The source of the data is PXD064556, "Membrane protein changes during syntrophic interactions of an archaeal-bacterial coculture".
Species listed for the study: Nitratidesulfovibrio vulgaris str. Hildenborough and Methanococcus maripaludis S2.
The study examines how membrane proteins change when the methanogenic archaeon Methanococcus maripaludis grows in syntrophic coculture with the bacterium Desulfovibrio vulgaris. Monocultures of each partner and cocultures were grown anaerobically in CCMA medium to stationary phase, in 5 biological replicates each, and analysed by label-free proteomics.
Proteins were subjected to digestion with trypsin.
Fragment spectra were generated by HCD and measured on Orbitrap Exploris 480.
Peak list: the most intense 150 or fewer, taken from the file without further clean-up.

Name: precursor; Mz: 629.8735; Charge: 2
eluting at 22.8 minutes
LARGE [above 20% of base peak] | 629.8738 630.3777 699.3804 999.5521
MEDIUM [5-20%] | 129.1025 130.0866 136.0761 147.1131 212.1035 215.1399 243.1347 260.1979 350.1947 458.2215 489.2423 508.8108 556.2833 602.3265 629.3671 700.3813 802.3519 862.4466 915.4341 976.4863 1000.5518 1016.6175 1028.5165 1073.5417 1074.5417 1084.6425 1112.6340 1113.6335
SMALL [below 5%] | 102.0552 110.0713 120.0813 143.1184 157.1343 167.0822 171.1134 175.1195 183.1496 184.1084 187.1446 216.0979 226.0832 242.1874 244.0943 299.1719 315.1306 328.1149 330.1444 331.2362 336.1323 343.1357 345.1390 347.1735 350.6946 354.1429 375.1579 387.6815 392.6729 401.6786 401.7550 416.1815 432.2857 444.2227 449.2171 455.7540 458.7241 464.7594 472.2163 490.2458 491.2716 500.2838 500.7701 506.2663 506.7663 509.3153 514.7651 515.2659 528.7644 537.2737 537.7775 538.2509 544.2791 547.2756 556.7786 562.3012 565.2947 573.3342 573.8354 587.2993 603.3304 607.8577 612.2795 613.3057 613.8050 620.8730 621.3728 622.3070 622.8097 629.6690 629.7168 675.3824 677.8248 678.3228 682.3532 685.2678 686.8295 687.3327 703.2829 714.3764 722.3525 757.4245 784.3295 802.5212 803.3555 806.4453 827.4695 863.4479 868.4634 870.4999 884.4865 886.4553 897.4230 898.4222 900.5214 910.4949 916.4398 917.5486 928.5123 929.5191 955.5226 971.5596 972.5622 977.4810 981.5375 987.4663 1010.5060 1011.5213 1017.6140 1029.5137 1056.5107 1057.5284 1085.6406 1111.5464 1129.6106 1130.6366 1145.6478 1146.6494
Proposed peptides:
- IEVDRTLTALK 99%
PTMs: none; Formula: C55H99N15O18; Calculated monoisotopic mass: 1257.7293 Da; Precursor error: +2.5 ppm; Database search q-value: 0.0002; Organism: Methanococcus maripaludis
Fragment matches:
629.8738	precursor(2+)
630.3777	precursor(2+) iso1
999.5521	b9
1112.6340	b10
129.1025	y1-H2O
147.1131	y1
1000.5518	b9 iso1
130.0866	y1-NH3
260.1979	y2
1084.6425	a10
243.1347	b2
1016.6175	y9
508.8108	y9(2+)
215.1399	a2
1113.6335	b10 iso1
971.5596	a9
928.5123	b8
102.0552	imm. E
573.3342	y10(2+)
620.8730	precursor-H2O(2+)
455.7540	b8-H2O(2+)
1145.6478	y10
331.2362	y3
827.4695	b7
621.3728	precursor-H2O(2+) iso1
1085.6406	a10 iso1
432.2857	y4
910.4949	b8-H2O
401.7550	y7(2+)
500.2838	b9(2+)
1017.6140	y9 iso1
981.5375	b9-H2O
464.7594	b8(2+)
917.5486	y8
972.5622	a9 iso1
242.1874	y2-H2O
573.8354	y10(2+) iso1
900.5214	y8-NH3
802.5212	y7
491.2716	b9-H2O(2+)
929.5191	b8 iso1
1146.6494	y10 iso1
714.3764	b6
509.3153	y9(2+) iso1
Another precursor seems to contribute: ESHPHDVLITNEAPNYPINAER (4+, m/z 629.81): y1 175.1195, b3 354.1429, y4 489.2423, y5 602.3265, y6 699.3804, b6 703.2829, b7 802.3519, y7 862.4466, b8 915.4341, y8 976.4863, b9 1028.5165, y9 1073.5417